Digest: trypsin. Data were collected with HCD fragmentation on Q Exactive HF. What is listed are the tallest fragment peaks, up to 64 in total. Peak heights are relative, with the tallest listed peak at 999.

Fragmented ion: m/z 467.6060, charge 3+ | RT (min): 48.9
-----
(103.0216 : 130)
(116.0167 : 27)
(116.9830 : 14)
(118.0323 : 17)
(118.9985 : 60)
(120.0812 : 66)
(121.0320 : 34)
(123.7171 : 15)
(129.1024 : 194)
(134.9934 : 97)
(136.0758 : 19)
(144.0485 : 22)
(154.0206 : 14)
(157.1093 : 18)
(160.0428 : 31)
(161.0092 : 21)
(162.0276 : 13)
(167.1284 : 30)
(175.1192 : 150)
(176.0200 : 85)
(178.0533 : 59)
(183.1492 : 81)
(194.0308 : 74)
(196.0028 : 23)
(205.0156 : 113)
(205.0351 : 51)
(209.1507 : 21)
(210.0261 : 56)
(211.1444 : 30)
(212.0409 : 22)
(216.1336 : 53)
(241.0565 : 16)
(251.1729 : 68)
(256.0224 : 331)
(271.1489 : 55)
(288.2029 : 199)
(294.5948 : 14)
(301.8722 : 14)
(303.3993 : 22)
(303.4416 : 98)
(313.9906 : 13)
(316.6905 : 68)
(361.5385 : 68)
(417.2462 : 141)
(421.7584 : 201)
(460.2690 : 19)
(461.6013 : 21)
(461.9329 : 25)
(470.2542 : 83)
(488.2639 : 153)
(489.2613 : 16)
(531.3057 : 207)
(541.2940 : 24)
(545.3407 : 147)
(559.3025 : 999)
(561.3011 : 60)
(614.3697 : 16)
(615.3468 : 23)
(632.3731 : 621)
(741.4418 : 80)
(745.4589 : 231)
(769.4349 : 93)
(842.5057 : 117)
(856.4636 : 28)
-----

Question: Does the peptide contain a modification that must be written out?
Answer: No, there is none to report.

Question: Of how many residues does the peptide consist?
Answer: 12 residues long.

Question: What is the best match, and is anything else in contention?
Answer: RLMSAPLSKELR [near certain]

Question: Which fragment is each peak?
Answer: 157.1093 y1-18; 175.1192 y1; 183.1492 int(PL-28); 211.1444 int(PL); 216.1336 int(SK); 271.1489 b5-18^2; 288.2029 y2; 316.6905 y5^2; 417.2462 y3; 421.7584 y7^2; 460.2690 a4; 461.6013 p-18^3; 461.9329 p-17^3; 470.2542 b4-18; 488.2639 b4; 531.3057 a5; 541.2940 b5-18; 545.3407 y4; 559.3025 b5; 615.3468 y5-17; 632.3731 y5; 741.4418 a7; 745.4589 y6; 769.4349 b7; 842.5057 y7; 856.4636 b8